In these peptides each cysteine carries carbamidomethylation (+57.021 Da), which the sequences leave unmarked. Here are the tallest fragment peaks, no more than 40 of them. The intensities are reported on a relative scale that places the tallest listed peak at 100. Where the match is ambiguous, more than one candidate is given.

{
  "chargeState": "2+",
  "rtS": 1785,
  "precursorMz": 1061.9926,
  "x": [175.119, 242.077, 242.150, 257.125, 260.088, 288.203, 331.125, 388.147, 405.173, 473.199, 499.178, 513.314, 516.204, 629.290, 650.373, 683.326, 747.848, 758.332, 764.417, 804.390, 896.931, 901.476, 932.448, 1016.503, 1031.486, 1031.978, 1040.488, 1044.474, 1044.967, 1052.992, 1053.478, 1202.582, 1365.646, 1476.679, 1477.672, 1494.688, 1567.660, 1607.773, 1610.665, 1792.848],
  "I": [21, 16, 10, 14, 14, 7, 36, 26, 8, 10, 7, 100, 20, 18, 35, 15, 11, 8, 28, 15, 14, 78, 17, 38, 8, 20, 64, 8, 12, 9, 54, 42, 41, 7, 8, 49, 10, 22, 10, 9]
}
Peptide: (carb)-SEAGQIEYWDHNHPQLR, strong, 90%
Mods: carbamylation on the N-terminus
Formula: C92H131N29O30
Theoretical neutral mass: 2121.9617 Da
Precursor mass error: +4.2 ppm
Share of listed intensity explained: 85%
Cleavages seen: 14 of 16
Precursor neutral mass: 2121.971 Da
Stretches of unproven order: S1-E2, P14-Q15
Peak labels:
mz,ion
175.119,y1 +R
288.203,y2 +L
513.314,y4 +PQ
650.373,y5 +H
764.417,y6 +N
901.476,y7 +H
1016.503,y8 +D
1202.582,y9 +W
1365.646,y10 +Y
683.326,y10^2
1494.688,y11 +E
747.848,y11^2
1607.773,y12 +I
804.390,y12^2
1792.848,y14 +GQ
896.931,y14^2
932.448,y15^2 +A
260.088,b2 +(carb)-SE
331.125,b3 +A
388.147,b4 +G
516.204,b5 +Q
629.290,b6 +I
758.332,b7 +E
1610.665,b13
1476.679,y11-18
1477.672,y11-17
242.077,b2-18
499.178,b5-17
1052.992,precursor-18^2
1053.478,precursor-17^2
242.150,internal-QI
257.125,internal-AGQ

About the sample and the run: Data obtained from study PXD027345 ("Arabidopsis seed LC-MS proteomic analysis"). Material from Arabidopsis thaliana was analysed. Freeze-dried seeds extracted in Tris/sucrose/KCl/MgCl2 buffer with cycloheximide and chloramphenicol; chloroform/methanol precipitation; tryptic digest; Oasis HLB SPE cleanup; nanoAcquity 2-D UPLC coupled to Q Exactive HF. Experimental condition: strain: Columbia-0; material: germinating seeds; genotype: wild type; extract: total protein, chloroform/methanol precipitation, tryptic digest. Proteins were digested with trypsin. Fragmentation by HCD; spectra measured on Q Exactive HF.